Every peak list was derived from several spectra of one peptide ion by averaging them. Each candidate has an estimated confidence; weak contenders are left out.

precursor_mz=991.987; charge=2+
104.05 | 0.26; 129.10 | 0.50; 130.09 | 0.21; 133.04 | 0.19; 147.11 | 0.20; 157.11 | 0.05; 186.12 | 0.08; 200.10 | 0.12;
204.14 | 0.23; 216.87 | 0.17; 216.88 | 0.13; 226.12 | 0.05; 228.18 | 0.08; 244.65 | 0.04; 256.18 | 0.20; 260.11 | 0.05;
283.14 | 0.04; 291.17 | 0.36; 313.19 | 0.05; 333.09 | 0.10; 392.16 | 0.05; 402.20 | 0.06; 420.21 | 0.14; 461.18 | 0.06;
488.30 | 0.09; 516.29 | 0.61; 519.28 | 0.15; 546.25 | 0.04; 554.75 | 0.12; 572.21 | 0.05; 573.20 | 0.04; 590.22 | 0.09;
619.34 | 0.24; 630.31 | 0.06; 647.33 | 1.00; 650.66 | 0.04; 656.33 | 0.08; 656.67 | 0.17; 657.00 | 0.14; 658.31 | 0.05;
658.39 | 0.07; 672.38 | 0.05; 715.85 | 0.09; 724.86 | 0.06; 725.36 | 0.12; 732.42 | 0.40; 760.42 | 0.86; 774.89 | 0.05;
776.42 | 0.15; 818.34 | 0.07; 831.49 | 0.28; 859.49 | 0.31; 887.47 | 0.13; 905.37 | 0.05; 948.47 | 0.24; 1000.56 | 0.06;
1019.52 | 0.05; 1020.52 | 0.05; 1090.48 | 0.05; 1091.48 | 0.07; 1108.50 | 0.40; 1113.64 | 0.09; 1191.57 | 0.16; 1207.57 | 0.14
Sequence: RVPYM[Oxidation]LVC[Carbamidomethyl]GDKEVESGK (confidence 0.99)
PTMs: oxidation on M5 and carbamidomethylation on C8
Share of listed intensity explained: 46%
Protein's organism: Escherichia coli
Stretches of unproven order: R1-V2, P3-Y4, M5-L6, G9-D10, K11-E12
Interpreted peaks:
104.05 | 0.26 "imm. M"; 129.10 | 0.50 "y1-H2O"; 130.09 | 0.21 "y1-NH3"; 133.04 | 0.19 "imm. C(cam)"; 147.11 | 0.20 "y1"; 157.11 | 0.05 "?"; 186.12 | 0.08 "y2-H2O"; 200.10 | 0.12 "?";
204.14 | 0.23 "y2"; 216.87 | 0.17 "?"; 216.88 | 0.13 "?"; 226.12 | 0.05 "?"; 228.18 | 0.08 "a2"; 244.65 | 0.04 "?"; 256.18 | 0.20 "b2"; 260.11 | 0.05 "?";
283.14 | 0.04 "?"; 291.17 | 0.36 "y3"; 313.19 | 0.05 "?"; 333.09 | 0.10 "int. C[Carbamidomethyl]GD"; 392.16 | 0.05 "?"; 402.20 | 0.06 "y4-H2O"; 420.21 | 0.14 "y4"; 461.18 | 0.06 "int. C[Carbamidomethyl]GDK";
488.30 | 0.09 "a4"; 516.29 | 0.61 "b4"; 519.28 | 0.15 "y5"; 546.25 | 0.04 "?"; 554.75 | 0.12 "y10^2"; 572.21 | 0.05 "?"; 573.20 | 0.04 "?"; 590.22 | 0.09 "?";
619.34 | 0.24 "?"; 630.31 | 0.06 "y6-H2O"; 647.33 | 1.00 "?"; 650.66 | 0.04 "?"; 656.33 | 0.08 "?"; 656.67 | 0.17 "?"; 657.00 | 0.14 "?"; 658.31 | 0.05 "?";
658.39 | 0.07 "?"; 672.38 | 0.05 "?"; 715.85 | 0.09 "?"; 724.86 | 0.06 "?"; 725.36 | 0.12 "?"; 732.42 | 0.40 "?"; 760.42 | 0.86 "?"; 774.89 | 0.05 "?";
776.42 | 0.15 "b6"; 818.34 | 0.07 "?"; 831.49 | 0.28 "?"; 859.49 | 0.31 "?"; 887.47 | 0.13 "?"; 905.37 | 0.05 "?"; 948.47 | 0.24 "y9"; 1000.56 | 0.06 "?";
1019.52 | 0.05 "?"; 1020.52 | 0.05 "?"; 1090.48 | 0.05 "y10-H2O"; 1091.48 | 0.07 "y10-NH3"; 1108.50 | 0.40 "y10"; 1113.64 | 0.09 "?"; 1191.57 | 0.16 "?"; 1207.57 | 0.14 "b10"

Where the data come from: Organism: Escherichia coli. Acquired with HCD fragmentation.